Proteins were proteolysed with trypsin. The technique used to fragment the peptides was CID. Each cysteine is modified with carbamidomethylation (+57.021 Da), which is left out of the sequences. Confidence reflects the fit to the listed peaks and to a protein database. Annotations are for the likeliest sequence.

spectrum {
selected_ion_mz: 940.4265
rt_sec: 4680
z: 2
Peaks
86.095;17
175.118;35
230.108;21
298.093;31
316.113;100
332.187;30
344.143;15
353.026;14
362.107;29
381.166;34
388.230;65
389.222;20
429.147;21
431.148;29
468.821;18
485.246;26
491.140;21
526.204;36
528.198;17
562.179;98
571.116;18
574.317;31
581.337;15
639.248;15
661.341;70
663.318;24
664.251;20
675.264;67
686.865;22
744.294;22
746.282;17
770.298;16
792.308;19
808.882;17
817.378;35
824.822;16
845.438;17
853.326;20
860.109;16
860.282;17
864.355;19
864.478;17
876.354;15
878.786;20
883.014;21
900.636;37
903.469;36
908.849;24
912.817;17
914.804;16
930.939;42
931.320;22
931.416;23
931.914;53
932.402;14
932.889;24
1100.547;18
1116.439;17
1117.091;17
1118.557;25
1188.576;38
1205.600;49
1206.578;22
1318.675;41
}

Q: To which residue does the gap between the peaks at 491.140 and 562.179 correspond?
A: A residue mass of 71.037, that of alanine (A), matches the observed gap of 71.039.

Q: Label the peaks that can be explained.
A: y1 (175.118); y4 (388.230); y5 (574.317); y6 (661.341); y8 (903.469); y10 (1118.557); y11 (1205.600); y12 (1318.675); b3 (362.107); b4 (491.140); b5 (562.179); b6 (675.264); b8 (876.354); y10-H2O (1100.547); y11-NH3 (1188.576); y15-NH3²⁺ (808.882); b7-H2O (744.294); precursor-H2O²⁺ (931.416); precursor-NH3²⁺ (931.914); internal DEA (316.113); L/I immonium (86.095)

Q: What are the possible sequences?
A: DMDEALSNTELSWGGVR - 99%

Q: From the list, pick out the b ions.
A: b3, b4, b5, b6 and b8.